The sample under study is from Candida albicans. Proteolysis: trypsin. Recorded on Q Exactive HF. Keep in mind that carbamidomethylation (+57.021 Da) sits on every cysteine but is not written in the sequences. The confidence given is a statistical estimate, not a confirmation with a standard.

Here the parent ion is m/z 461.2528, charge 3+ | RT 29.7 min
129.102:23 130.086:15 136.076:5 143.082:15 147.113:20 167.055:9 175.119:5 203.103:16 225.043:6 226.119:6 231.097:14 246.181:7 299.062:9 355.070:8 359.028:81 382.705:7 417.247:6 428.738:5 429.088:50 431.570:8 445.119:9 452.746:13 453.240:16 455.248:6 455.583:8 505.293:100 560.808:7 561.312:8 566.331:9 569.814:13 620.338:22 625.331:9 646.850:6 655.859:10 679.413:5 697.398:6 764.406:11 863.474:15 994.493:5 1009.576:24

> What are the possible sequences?
- AATEPNERPAVVK 99%

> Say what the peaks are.
mz,ion
129.102,y1-H2O
130.086,y1-NH3
143.082,b2
147.113,y1
203.103,int. TE-CO
226.119,b3-H2O
231.097,int. TE
246.181,y2
455.248,precursor-H2O^3
455.583,precursor-H2O^3 13C
505.293,y9^2
560.808,y10-H2O^2
561.312,y10-H2O^2 13C
569.814,y10^2
620.338,y11^2
646.850,y12-H2O^2
655.859,y12^2
1009.576,y9

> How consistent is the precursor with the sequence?
theoretical_mz=461.2527; error=+0.3 ppm.

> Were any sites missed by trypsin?
Missed sites: 0.